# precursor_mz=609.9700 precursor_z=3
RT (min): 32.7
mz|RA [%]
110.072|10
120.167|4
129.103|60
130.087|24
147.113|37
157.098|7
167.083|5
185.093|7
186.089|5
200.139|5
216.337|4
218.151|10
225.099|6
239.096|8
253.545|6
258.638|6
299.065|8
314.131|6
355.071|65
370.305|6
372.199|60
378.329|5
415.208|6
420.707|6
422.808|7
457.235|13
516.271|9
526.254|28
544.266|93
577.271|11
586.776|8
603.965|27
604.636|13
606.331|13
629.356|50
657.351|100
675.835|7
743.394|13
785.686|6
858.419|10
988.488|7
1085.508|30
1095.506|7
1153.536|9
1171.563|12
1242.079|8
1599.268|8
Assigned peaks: {"y1+ +K": 147.11, "y2+ +A": 218.15, "y5+ +KEM": 606.33, "y6+ +H": 743.39, "y6++": 372.20, "y7+ +N[Deamidated]": 858.42, "b3+ +RWN": 457.24, "b4+ +S": 544.27, "b5+ +L": 657.35, "b9+": 1085.51, "b11++ +HK": 675.84, "y1-H2O+": 129.10, "y1-NH3+": 130.09, "y2-H2O+": 200.14, "y7-H2O++": 420.71, "y10-H2O+": 1153.54, "y10-H2O++": 577.27, "b4-H2O+": 526.25, "a4+": 516.27, "a5+": 629.36, "precursor-H2O+++": 603.97, "PS-CO internal": 157.10, "PS-H2O internal": 167.08, "PS internal": 185.09, "imm. H": 110.07}
Assignment: RWNSLPSEN[Deamidated]HKEMAK (secure)
PTMs: deamidation on N9
Matched intensity: 75%
Backbone bonds with an ion: 9 of 14
Organism: Homo sapiens
Residues whose order the peaks leave open: R1-N3, P6-E8, E12-M13

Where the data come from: The sample was obtained from Homo sapiens. Proteins were digested with trypsin. Fragmentation | HCD.